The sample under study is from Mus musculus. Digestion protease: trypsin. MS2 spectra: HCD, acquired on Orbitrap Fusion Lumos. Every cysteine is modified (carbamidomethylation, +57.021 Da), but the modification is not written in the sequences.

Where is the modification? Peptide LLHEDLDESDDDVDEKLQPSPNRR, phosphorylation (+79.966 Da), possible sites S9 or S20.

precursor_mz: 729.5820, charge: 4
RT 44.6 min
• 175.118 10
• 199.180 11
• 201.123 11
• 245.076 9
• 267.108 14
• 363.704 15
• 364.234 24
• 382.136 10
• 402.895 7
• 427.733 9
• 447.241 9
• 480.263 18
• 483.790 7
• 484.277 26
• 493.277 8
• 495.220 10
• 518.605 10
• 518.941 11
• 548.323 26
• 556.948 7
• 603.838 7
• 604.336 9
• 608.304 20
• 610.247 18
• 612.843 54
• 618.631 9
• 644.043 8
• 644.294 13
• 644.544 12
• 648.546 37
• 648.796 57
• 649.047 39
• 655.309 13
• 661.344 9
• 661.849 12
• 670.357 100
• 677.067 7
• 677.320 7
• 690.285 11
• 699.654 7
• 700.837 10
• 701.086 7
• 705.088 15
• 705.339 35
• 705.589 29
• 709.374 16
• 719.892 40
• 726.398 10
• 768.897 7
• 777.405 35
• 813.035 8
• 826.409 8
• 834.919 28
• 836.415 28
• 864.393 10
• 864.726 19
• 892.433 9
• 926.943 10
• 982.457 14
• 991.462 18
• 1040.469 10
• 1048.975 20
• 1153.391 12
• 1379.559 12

Modification at S9 explains y10++ at 612.843, y11++ at 670.357 and y12++ at 719.892; modification at S20 does not. Position of the modification: S9. Written out: LLHEDLDES[+79.9663]DDDVDEKLQPSPNRR.

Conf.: 0.99
Matched peaks: 175.118 -> y1, 726.398 -> y6, 363.704 -> y6++, 427.733 -> y7++, 484.277 -> y8++, 548.323 -> y9++, 612.843 -> y10++, 670.357 -> y11++, 447.241 -> y11+++, 719.892 -> y12++, 480.263 -> y12+++, 777.405 -> y13++, 518.605 -> y13+++, 834.919 -> y14++, 556.948 -> y14+++, 892.433 -> y15++, 364.234 -> b3, 493.277 -> b4, 608.304 -> b5, 836.415 -> b7, 709.374 -> y6-NH3, 603.838 -> y10-H2O++, 604.336 -> y10-NH3++, 661.849 -> y11-NH3++, 768.897 -> y13-NH3++, 826.409 -> y14-NH3++, 926.943 -> y16-H3PO4++, 991.462 -> y17-H3PO4++, 1048.975 -> y18-H3PO4++, 1379.559 -> b12-H3PO4, 690.285 -> b12-H3PO4++, 199.180 -> a2, 705.088 -> parent-H3PO4++++, 245.076 -> int ED, 267.108 -> int HE, 382.136 -> int HED, 495.220 -> int LHED, 518.941 -> y13+++ isotope, 705.339 -> parent-H3PO4++++ isotope, 705.589 -> parent-H3PO4++++ 2nd isotope